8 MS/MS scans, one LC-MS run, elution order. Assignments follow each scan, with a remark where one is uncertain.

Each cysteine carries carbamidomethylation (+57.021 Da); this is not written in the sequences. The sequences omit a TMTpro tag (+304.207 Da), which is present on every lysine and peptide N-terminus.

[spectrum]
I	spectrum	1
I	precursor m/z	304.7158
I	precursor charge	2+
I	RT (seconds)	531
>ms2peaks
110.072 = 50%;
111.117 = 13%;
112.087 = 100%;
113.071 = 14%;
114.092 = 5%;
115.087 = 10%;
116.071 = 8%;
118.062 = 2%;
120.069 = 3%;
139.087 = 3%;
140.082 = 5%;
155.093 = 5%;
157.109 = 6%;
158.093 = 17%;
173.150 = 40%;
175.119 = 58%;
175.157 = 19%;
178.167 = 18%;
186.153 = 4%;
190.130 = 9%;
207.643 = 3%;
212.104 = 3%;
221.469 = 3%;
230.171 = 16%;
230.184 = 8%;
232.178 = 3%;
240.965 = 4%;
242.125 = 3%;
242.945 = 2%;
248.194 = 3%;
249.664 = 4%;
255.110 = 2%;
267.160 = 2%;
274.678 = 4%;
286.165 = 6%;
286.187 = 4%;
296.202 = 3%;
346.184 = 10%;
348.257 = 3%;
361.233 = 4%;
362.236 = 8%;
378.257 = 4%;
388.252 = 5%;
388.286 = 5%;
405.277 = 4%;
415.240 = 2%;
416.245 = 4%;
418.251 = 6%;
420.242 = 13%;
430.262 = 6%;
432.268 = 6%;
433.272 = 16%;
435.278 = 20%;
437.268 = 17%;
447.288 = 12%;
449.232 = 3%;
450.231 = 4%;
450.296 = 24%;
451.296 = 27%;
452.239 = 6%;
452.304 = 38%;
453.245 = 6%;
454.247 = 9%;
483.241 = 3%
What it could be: no confident match

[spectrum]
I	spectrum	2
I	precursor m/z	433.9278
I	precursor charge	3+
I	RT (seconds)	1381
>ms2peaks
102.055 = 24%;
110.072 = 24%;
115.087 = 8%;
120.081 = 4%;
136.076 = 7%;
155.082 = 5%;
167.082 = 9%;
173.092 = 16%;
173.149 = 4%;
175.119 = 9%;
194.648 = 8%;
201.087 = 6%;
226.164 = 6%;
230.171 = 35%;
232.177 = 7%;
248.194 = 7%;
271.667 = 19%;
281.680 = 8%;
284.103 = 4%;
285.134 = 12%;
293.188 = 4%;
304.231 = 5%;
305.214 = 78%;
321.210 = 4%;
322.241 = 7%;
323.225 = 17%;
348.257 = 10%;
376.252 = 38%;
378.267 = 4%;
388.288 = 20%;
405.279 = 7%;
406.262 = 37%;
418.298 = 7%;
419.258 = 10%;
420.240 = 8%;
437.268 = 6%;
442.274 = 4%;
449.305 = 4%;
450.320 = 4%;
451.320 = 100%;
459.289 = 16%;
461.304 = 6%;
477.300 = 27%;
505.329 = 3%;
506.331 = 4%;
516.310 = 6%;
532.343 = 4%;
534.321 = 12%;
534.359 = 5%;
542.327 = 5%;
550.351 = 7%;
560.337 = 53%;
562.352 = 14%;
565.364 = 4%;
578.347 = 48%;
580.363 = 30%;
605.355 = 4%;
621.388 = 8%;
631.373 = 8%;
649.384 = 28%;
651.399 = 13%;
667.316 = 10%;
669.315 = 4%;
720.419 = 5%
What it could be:
#1 VGTSAEK	55%
#2 something unlisted	45%
Assignments:
mz,ion
451.32,y1
226.16,y1²⁺
580.36,y2
651.40,y3
420.24,y5²⁺
461.30,b2
562.35,b3
649.38,b4
720.42,b5
281.68,y2-H2O²⁺
631.37,b4-H2O
534.36,a3
621.39,a4
102.06,imm(E)
305.21,tag ion

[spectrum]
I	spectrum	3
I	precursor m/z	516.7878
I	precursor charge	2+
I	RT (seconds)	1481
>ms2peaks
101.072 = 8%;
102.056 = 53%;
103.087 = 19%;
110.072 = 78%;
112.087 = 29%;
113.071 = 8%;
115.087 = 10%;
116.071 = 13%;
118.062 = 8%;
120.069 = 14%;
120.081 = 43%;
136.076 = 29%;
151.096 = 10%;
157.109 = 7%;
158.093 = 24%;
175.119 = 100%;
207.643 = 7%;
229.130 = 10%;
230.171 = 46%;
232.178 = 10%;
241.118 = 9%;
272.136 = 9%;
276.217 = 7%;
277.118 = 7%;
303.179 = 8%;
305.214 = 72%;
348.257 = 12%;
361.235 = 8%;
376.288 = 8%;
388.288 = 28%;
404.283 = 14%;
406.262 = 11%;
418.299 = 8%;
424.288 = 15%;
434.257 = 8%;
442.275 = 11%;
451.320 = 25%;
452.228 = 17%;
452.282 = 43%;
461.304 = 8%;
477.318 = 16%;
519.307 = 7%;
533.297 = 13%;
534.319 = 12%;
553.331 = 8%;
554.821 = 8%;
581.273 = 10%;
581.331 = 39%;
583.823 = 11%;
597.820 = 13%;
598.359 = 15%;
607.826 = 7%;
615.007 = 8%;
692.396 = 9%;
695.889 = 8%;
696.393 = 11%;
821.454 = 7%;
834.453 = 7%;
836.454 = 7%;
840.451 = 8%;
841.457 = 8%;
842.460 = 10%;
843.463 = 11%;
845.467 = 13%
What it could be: not identified

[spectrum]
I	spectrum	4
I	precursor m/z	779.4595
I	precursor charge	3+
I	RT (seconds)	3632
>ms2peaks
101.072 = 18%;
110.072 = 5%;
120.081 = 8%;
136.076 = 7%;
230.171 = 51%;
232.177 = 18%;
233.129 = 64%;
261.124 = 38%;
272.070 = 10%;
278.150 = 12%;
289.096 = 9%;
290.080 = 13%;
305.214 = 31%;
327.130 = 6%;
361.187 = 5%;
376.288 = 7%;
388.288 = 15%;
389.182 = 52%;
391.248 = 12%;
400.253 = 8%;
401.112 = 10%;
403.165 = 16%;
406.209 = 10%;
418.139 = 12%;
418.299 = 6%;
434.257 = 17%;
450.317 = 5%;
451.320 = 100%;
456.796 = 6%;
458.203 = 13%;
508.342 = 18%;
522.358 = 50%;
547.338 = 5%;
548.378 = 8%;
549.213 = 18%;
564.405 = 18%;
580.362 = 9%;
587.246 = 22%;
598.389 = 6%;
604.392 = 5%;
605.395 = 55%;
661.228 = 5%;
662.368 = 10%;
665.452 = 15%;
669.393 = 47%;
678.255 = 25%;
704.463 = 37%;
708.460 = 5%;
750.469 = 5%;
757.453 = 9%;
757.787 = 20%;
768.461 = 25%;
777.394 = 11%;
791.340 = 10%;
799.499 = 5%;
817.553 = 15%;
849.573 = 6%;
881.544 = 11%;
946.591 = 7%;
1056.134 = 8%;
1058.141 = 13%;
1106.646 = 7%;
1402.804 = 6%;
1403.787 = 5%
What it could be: unassigned

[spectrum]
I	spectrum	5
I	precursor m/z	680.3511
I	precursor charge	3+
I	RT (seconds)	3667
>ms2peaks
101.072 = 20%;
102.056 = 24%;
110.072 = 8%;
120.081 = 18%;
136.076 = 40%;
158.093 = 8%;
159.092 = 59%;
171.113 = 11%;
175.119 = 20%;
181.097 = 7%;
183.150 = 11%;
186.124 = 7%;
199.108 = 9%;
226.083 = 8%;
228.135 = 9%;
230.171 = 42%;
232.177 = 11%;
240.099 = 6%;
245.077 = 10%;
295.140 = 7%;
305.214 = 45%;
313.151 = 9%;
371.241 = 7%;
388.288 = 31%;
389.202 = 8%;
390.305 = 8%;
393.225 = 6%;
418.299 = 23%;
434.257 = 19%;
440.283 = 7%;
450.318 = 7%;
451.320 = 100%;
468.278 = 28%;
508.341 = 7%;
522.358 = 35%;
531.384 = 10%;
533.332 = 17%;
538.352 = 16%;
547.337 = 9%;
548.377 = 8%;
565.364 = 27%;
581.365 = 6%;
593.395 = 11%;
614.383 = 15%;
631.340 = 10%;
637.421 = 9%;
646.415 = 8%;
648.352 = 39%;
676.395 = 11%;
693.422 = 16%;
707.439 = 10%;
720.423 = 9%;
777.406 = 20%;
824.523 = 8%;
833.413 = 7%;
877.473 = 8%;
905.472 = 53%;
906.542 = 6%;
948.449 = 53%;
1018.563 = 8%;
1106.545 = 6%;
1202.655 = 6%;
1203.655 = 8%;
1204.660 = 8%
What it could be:
#1 YYSDDWPTNAAK	90%
Molecular formula: C81[13C]14H137N17[15N]4O28 | Mass error: +1.1 ppm | Matched intensity: 33% | Bond coverage: 6 of 11
Assignments:
mz,ion
451.32,y1
522.36,y2
593.40,y3
707.44,y4
468.28,b1
631.34,b2
440.28,a1
295.14,int(PTN-H2O)
313.15,int(PTN)
136.08,imm(Y)
159.09,imm(W)
305.21,tag ion

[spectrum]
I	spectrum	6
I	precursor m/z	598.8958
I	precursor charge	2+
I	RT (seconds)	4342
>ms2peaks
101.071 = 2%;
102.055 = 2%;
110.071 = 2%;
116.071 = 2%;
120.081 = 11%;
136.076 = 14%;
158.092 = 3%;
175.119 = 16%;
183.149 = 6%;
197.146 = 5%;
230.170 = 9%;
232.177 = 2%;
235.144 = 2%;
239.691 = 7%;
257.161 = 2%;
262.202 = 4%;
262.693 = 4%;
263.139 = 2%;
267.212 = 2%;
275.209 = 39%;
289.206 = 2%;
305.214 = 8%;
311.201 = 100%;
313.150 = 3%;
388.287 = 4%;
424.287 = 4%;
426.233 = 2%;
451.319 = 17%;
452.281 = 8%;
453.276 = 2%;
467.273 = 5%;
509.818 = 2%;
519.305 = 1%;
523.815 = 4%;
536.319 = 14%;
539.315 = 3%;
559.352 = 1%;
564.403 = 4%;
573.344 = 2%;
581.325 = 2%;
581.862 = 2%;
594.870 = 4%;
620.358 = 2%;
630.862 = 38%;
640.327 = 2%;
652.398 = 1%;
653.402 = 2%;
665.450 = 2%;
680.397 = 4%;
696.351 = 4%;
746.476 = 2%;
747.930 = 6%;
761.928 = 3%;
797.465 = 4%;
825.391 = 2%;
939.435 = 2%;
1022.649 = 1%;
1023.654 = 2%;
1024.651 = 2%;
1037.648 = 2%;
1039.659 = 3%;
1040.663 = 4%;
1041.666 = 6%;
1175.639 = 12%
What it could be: unassigned

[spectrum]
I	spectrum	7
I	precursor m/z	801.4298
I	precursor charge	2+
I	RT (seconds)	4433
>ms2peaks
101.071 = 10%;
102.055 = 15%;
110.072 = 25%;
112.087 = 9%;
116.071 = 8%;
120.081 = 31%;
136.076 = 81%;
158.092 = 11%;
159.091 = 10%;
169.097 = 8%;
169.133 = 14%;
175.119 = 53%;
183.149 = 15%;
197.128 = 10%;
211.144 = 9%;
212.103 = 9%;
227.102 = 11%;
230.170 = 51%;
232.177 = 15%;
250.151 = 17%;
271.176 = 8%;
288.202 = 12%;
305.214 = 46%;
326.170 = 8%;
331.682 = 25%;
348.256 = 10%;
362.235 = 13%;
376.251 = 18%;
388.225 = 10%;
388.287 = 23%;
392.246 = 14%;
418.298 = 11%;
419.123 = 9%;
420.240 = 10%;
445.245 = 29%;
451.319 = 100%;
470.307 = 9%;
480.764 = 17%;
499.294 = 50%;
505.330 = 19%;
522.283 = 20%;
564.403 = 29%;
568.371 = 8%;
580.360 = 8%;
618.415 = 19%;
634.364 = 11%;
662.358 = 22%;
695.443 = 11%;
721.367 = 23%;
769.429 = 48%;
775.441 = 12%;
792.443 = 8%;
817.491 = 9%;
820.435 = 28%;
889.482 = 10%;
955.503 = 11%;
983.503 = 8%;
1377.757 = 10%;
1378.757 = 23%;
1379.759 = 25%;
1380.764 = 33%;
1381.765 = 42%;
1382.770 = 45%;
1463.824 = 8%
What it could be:
#1 ASEEVYM[Oxidation]ALLR	85%
#2 something unlisted	15%
Molecular formula: C64[13C]7H117N15[15N]2O22S | Mass error: -0.3 ppm | Matched intensity: 30% | Bond coverage: 6 of 10
Assignments:
mz,ion
175.12,y1
288.20,y2
376.25,b1
721.37,b4
820.44,b5
983.50,b6
158.09,y1-NH3
271.18,y2-NH3
817.49,y7-CH4SO
348.26,a1
792.44,a5
955.50,a6
769.43,precursor-CH4SO²⁺
102.06,imm(E)
112.09,imm(R-NH3)
136.08,imm(Y)
305.21,tag ion

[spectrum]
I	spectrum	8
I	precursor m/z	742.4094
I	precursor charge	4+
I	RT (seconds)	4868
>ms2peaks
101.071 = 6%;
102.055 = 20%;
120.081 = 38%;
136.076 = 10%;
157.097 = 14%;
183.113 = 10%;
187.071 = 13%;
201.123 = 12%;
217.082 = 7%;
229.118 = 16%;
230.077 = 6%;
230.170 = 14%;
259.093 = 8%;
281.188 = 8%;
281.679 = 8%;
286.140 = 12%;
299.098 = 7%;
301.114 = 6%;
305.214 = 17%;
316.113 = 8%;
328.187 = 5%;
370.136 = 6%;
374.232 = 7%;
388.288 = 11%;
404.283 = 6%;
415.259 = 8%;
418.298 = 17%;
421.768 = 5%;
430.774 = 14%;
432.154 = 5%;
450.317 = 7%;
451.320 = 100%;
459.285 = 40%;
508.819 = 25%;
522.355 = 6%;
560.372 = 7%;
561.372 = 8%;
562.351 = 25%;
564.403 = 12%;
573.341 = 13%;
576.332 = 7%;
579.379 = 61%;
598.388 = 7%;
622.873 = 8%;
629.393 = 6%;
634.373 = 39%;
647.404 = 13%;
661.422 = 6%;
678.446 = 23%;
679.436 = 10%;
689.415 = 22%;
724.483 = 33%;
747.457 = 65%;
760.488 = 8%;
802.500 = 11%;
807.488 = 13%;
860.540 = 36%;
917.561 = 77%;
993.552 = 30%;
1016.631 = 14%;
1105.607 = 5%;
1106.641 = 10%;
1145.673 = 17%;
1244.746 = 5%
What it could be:
#1 VGSVRGREWIETIPEEIMEK	55%
#2 something unlisted	45%
Assignments:
mz,ion
451.32,y1
404.28,b1
647.40,b4
860.54,b6
430.77,b6²⁺
1016.63,b7
508.82,b7²⁺
1145.67,b8
573.34,b8²⁺
562.35,y2-H2O
281.68,y2-H2O²⁺
629.39,b4-H2O
421.77,b6-H2O²⁺
102.06,imm(E)
305.21,tag ion

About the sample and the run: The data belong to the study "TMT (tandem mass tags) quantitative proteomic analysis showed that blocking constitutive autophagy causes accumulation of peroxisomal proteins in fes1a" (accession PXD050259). Material from Arabidopsis thaliana was analysed. Nine-day-old seedlings were lysed in SDT buffer, digested with trypsin by FASP, and 100 µg peptides per sample were TMT-labelled. The pooled peptides were fractionated and analysed by LC-MS/MS on a Q Exactive HF. Experimental condition: material: seedlings; medium: MS solid medium. Digestion of the proteins employed trypsin. Instrument and fragmentation method: Q Exactive HF, HCD.